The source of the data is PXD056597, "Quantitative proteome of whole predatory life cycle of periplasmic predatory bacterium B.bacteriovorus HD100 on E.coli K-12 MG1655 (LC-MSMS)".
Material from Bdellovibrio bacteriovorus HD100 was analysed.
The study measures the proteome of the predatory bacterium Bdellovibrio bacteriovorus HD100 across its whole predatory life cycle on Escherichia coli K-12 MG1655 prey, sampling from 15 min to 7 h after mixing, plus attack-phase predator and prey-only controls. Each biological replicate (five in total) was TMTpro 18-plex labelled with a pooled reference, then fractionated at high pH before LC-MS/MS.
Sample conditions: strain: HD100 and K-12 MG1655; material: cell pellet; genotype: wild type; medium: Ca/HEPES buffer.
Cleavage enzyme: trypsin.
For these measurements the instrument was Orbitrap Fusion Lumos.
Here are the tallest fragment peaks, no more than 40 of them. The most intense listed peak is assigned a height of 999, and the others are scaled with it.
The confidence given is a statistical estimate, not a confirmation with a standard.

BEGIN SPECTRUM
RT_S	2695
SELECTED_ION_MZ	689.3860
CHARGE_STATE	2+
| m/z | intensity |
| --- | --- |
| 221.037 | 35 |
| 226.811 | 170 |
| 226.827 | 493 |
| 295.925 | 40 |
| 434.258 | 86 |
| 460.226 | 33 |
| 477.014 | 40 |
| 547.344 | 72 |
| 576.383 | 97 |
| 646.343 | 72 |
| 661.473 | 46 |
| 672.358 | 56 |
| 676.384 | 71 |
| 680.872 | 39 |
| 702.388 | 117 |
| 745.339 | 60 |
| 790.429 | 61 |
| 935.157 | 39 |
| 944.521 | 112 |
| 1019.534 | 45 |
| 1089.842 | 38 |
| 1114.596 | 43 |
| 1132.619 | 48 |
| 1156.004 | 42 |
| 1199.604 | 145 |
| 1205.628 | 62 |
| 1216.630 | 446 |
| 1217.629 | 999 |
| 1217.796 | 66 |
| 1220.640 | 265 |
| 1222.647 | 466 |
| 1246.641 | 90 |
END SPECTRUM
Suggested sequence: [+304.2071]-ELENQTLAR [high]
Modifications: a TMTpro tag on the N-terminus
Monoisotopic mass: 1376.7584 Da
Mass error: -0.7 ppm
Intensity explained: 14%
Backbone bonds with an ion: 6 of 8
Taxon: Bdellovibrio bacteriovorus
Residues the ladder does not order: Q5-T6, A8-R9
Marked peaks: 434.258 [b1], 547.344 [b2], 676.384 [b3], 680.872 [prec-NH3²⁺], 702.388 [y6], 790.429 [b4], 944.521 [y8], 1019.534 [b6], 1132.619 [b7]